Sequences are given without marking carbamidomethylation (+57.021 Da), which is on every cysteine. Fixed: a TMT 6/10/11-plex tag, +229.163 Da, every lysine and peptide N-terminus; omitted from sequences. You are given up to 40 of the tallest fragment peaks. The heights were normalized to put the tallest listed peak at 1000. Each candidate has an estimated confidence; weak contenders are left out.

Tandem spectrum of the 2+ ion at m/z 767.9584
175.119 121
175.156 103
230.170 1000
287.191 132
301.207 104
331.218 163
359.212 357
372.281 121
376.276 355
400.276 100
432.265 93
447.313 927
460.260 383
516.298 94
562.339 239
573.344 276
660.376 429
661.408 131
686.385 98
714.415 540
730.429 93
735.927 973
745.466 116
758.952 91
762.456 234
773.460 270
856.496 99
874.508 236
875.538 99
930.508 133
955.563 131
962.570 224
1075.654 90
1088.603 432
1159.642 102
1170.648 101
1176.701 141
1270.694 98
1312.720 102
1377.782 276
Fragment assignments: y1 376.276, y2 447.313, y3 562.339, y4 661.408, y5 762.456, y6 875.538, y7 962.570, y8 1075.654, y9 1176.701, b1 359.212, b2 460.260, b3 573.344, b4 660.376, b5 773.460, b6 874.508, b8 1088.603, b9 1159.642, b6-H2O 856.496, b7-H2O 955.563, a1 331.218, a2 432.265, a5 745.466, parent-H2O 2+ 758.952, cleaved tag 230.170
Interpretation: ETLSLTVDAK (0.99)
Modified residues: only the fixed ones
Elemental formula: C62[13C]8H121N13[15N]2O22
Monoisotopic mass: 1533.9020 Da
Bond coverage: 9 of 9
Protein match: Serine/threonine-protein phosphatase 6 regulatory subunit 3 (Ppp6r3, Q922D4)
Protein positions: 771-780
Species: Mus musculus
Stretches of unproven order: none

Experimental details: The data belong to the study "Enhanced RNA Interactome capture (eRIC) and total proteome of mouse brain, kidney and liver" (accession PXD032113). Organism of origin: Mus musculus. Conditions of this sample: strain: C57BL/6J; genotype: wild type. Protease: trypsin. Mass spectrometer used: Orbitrap Fusion Lumos.